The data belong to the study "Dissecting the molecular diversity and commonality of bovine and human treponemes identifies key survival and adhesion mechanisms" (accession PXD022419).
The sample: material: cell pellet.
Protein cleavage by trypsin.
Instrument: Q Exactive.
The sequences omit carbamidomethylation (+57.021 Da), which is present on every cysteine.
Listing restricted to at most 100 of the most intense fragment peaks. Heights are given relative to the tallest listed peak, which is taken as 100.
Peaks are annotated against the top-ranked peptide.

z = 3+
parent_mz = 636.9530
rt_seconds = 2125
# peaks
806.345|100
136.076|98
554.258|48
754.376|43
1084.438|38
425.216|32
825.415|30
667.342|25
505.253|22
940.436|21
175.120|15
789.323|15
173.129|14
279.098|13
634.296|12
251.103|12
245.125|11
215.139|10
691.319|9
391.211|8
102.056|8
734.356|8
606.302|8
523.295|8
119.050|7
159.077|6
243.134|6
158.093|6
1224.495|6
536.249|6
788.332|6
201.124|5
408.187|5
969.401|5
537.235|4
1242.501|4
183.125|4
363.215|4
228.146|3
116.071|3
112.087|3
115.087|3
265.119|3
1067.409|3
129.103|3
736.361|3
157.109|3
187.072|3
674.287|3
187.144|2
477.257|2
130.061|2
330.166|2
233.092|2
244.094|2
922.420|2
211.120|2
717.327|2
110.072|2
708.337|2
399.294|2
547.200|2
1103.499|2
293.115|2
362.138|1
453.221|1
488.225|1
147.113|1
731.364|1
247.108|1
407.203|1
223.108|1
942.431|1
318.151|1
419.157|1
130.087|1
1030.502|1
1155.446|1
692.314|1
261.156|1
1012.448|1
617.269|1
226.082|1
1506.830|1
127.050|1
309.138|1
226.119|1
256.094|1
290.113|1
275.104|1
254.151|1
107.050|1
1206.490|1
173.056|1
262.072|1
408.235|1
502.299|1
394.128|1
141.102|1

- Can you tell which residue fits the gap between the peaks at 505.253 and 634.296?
  The match is glutamate (E): gap 129.043, residue mass 129.043.

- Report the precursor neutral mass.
  1907.837 Da, obtained as 3 × (m/z − 1.00728).

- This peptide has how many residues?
  16 residues.

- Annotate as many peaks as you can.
  175.120,y1 +R
425.216,y3 +YS
554.258,y4 +E
667.342,y5 +I
754.376,y6 +S
825.415,y7 +A
940.436,y8 +D
1103.499,y9 +Y
228.146,b2 +RA
391.211,b3 +Y
505.253,b4 +N
634.296,b5 +E
691.319,b6 +G
806.345,b7 +D
969.401,b8 +Y
1084.438,b9 +D
1242.501,b11 +AS
157.109,y1-H2O
158.093,y1-NH3
245.125,y2-NH3
407.203,y3-H2O
408.187,y3-NH3
536.249,y4-H2O
537.235,y4-NH3
736.361,y6-H2O
211.120,b2-NH3
488.225,b4-NH3
617.269,b5-NH3
309.138,b5-NH3²⁺
674.287,b6-NH3
788.332,b7-H2O
789.323,b7-NH3
1067.409,b9-NH3
1224.495,b11-H2O
363.215,a3
477.257,a4
606.302,a5
159.077,int AS
173.056,int GD
173.129,int SI-CO
187.072,int EG
201.124,int SI
215.139,int IE-CO
223.108,int YS-CO
226.082,int NE-H2O
233.092,int YS-H2O
243.134,int IE
244.094,int NE
251.103,int YS
265.119,int EY-CO
275.104,int EY-H2O
279.098,int DY
293.115,int EY
330.166,int SIE
394.128,int DYD
102.056,immonium E
112.087,immonium R-NH3
136.076,immonium Y

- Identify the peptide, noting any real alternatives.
  RAYNEGDYDASIEYSR
Chance of being right: 99%

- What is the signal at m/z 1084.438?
  At m/z 1084.438: b9, corresponding to the first 9 residues (RAYNEGDYD), charge 1+.